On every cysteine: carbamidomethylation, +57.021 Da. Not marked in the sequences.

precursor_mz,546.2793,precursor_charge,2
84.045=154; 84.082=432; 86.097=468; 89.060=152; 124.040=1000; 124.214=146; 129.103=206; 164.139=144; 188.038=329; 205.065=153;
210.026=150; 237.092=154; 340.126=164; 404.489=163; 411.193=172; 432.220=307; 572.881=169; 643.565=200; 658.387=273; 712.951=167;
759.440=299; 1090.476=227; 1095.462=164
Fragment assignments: 432.22 = y3, 658.39 = y5, 759.44 = y6, 205.07 = b2, 84.05 = imm(E-18), 86.10 = imm(L/I)
Proposed peptide: GM[Oxidation]QTIIQER
Conf.: 99%
Next best: none
PTMs: oxidation on M2
Calculated monoisotopic mass: 1090.5441 Da
Precursor mass error: -0.0 ppm
Backbone bonds with an ion: 4 of 8
Precursor neutral mass: 1090.544 Da

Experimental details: The protein sample was treated with trypsin for digestion.